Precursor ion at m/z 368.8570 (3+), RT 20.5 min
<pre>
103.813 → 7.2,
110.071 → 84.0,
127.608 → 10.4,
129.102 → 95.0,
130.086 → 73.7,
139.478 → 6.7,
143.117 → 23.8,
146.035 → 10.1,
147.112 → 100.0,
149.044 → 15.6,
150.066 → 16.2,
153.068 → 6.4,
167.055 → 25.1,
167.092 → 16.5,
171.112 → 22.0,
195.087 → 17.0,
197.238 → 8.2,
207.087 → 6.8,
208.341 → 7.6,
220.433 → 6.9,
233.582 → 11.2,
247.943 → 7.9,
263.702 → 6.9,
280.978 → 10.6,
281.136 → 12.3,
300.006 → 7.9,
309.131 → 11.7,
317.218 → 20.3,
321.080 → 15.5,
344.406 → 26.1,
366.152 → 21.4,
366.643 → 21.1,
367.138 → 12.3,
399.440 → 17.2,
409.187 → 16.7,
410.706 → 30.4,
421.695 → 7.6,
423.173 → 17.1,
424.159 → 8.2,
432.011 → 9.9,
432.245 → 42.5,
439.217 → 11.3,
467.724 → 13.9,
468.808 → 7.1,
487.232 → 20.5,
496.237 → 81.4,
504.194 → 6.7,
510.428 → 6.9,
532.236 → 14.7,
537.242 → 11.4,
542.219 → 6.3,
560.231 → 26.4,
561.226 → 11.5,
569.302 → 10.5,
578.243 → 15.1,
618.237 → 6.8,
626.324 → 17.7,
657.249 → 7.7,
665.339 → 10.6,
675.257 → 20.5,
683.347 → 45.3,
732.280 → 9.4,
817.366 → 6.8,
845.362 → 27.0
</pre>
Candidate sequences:
  LGGGHGGHN(deam)GLK [almost certain]
Formula: C46H73N17O15 | Theoretical neutral mass: 1103.5472 Da | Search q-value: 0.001 | Protein match: Peptidyl-tRNA hydrolase (pth, P0A7D3) | Protein positions: 107-118 | Residues the ladder does not order: none
Assignments: 147.112: y1 | 129.102: y1-H2O | 110.071: immonium H | 496.237: y11++ | 130.086: y1-NH3 | 683.347: y7 | 432.245: y4 | 410.706: y8++ | 845.362: b10 | 143.117: a2 | 171.112: b2 | 317.218: y3 | 626.324: y6 | 195.087: int GH | 167.092: int GH-CO | 467.724: y10++ | 367.138: int GGHN(deam) | 309.131: int GGGH | 439.217: y9++ | 569.302: y5 | 817.366: a10

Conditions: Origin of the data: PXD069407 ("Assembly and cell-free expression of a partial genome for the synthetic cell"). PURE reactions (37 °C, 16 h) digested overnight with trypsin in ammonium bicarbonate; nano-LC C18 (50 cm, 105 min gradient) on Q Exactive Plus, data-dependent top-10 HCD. The sample: material: cell-free expression reaction (PURE system); time: 16 h at 37 °C; extract: tryptic digest. Proteolysis was carried out with trypsin.